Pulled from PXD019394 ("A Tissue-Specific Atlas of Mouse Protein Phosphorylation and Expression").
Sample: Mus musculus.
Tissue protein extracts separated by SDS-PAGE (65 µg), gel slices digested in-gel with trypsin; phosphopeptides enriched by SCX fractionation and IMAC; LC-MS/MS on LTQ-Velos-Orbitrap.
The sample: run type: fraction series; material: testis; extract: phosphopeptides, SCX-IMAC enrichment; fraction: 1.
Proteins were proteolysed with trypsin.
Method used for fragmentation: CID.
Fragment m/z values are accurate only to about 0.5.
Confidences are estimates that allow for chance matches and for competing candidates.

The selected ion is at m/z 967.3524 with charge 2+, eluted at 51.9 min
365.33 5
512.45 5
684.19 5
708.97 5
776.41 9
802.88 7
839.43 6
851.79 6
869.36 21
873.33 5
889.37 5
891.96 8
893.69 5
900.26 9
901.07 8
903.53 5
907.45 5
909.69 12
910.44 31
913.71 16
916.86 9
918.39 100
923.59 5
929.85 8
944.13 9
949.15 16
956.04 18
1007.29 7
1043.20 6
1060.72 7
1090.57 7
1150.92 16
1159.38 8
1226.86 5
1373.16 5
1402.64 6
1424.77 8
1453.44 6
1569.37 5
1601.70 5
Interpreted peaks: y3+ +SMK 365.33, y6+ +S[+79.9663]LM 776.41, b13+ 1569.37, b7-H2O+ 869.36, b8-H2O+ 956.04, p-H3PO4++ 918.39
What it could be:
1) AT[+79.9663]DEDM[+15.9949]QSLAS[+79.9663]LMSMK [25%]
2) ATDEDM[+15.9949]QS[+79.9663]LAS[+79.9663]LMSMK [10%]
3) AT[+79.9663]DEDM[+15.9949]QSLASLMS[+79.9663]MK [10%]
The doubt is over which residue is modified.
Precursor neutral mass: 1932.690 Da